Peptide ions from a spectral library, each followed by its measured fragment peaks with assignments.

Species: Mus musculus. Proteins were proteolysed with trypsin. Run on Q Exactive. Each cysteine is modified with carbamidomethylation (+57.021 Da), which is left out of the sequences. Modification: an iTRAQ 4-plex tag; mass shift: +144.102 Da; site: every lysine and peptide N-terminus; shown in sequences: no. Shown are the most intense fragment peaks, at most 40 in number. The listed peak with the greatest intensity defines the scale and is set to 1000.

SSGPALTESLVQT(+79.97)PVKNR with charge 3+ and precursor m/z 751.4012
544.286 <1000>[b5]  657.370 <873>[b6]  379.244 <843>[y5^2]  757.481 <720>[y5]  956.479 <439>[b9-H2O]
291.215 <410>  370.707 <381>  145.109 <349>[tag ion]  175.119 <348>[y1]  110.072 <346>
951.550 <340>  968.577 <335>[y7-H3PO4]  840.520 <319>[y6-H3PO4]  476.280 <277>  420.762 <270>[y6-H3PO4^2]
1067.644 <258>[y8-H3PO4]  102.055 <252>[imm E]  120.081 <248>  376.195 <228>[b3]  300.119 <224>
740.402 <210>[b7-H2O]  516.288 <200>[a5]  289.162 <190>[y2]  887.462 <186>[b8]  758.420 <182>[b7]
232.141 <176>[b1]  390.285 <169>  435.228 <167>  504.327 <161>  379.711 <157>
127.087 <152>  469.739 <150>  950.553 <150>  974.489 <148>[b9]  231.098 <147>[internal TE]
629.373 <140>[a6]  101.071 <138>[imm Q]  112.087 <127>[imm R-NH3]  329.189 <122>  384.152 <116>
Match confidence: very strong

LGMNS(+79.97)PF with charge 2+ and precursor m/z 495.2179
560.299 <1000>[b4]  446.256 <852>[b3]  349.693 <787>  219.076 <714>  263.139 <690>[y2]
327.182 <568>  463.283 <521>  139.087 <519>  167.082 <489>  418.261 <438>[a3]
208.108 <433>  341.178 <383>  629.319 <356>[b5-H3PO4]  145.108 <310>[tag ion]  120.081 <286>[imm F]
315.216 <274>[b2]  253.130 <127>  315.164 <122>  110.072 <108>  185.092 <108>
215.118 <106>  145.114 <104>  230.197 <100>[a1]  258.196 <93>[b1]  300.158 <90>
111.056 <87>  157.097 <78>  370.257 <77>  282.684 <72>  113.382 <70>
136.076 <64>  237.926 <64>
Match confidence: very strong

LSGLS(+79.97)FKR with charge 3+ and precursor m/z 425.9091
393.248 <1000>[precursor-H3PO4^3]  460.776 <804>[y7-H3PO4^2]  517.318 <570>  155.070 <444>  175.119 <355>[y1]
145.109 <261>[tag ion]  417.259 <217>[y6-H3PO4^2]  920.543 <203>[y7-H3PO4]  402.247 <167>[b3]  352.216 <148>
323.693 <122>  127.076 <118>  833.511 <116>[y6-H3PO4]  112.087 <102>[imm R-NH3]  889.525 <100>
776.436 <100>  663.405 <86>[y4-H3PO4]  502.312 <85>[b7-H3PO4^2]  399.251 <81>  173.129 <77>
258.193 <76>[b1]  297.696 <71>[y3^2]  392.915 <70>  388.749 <63>[y5-H3PO4^2]  508.312 <62>
145.114 <59>  511.318 <59>  387.244 <58>  332.206 <58>[y4-H3PO4^2]  172.076 <54>
230.197 <53>[a1]  228.182 <53>  158.092 <52>[y1-NH3]  240.135 <52>  515.331 <48>[b4]
430.289 <46>[y2-NH3]  109.065 <45>  120.081 <44>[imm F]  746.430 <44>  189.103 <42>
Match confidence: very strong

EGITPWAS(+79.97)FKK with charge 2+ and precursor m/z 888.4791
1133.673 <1000>[y7-H3PO4]  416.263 <985>[a3]  444.258 <950>[b3]  527.295 <674>[b4-H2O]  850.539 <546>[y5-H3PO4]
331.174 <519>[b2]  779.502 <389>[y4-H3PO4]  274.151 <343>[b1]  501.279 <310>  145.109 <305>[tag ion]
563.413 <280>[y2]  175.119 <272>  873.436 <272>  545.305 <256>[b4]  291.215 <250>[y1]
839.492 <236>[precursor-H3PO4^2]  1234.721 <224>[y8-H3PO4]  710.481 <171>[y3]  567.340 <170>[y7-H3PO4^2]  843.464 <159>
226.119 <155>  1036.614 <153>[y6-H3PO4]  246.157 <145>[a1]  861.479 <140>  1132.673 <135>
228.182 <133>  145.114 <126>  979.500 <118>  849.534 <94>  989.567 <93>
158.056 <92>  1534.864 <90>  828.434 <89>[b6]  1151.681 <87>  978.500 <84>
288.203 <80>  1190.689 <79>  239.162 <74>  284.140 <72>[internal PW]  689.868 <72>
Match confidence: very strong

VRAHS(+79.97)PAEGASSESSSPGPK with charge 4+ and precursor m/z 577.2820
110.072 <1000>[imm H]  542.342 <937>[y4]  388.267 <855>[y2]  445.289 <787>[y3]  354.663 <582>
271.675 <462>[y4^2]  677.396 <457>[b5-H3PO4]  516.279 <383>[b9-H3PO4^2]  102.055 <381>[imm E]  291.215 <354>[y1]
586.308 <297>  175.119 <295>  283.152 <265>  339.202 <264>[b5-H3PO4^2]  155.082 <240>[internal PG]
551.797 <238>[b10-H3PO4^2]  225.098 <230>  355.070 <228>  600.785 <227>[b10^2]  629.825 <225>
157.061 <219>  565.265 <213>[b9^2]  536.757 <212>[b8^2]  487.768 <209>[b8-H3PO4^2]  145.109 <202>[tag ion]
608.375 <199>[b4]  199.071 <183>  620.828 <166>  194.637 <165>[y2^2]  669.805 <144>
620.283 <137>  396.181 <136>  316.167 <135>  595.315 <135>[b11-H3PO4^2]  285.009 <133>
428.180 <132>  239.095 <131>  635.798 <131>  127.087 <129>[internal PG-CO]  423.247 <129>[b7-H3PO4^2]
Match confidence: very strong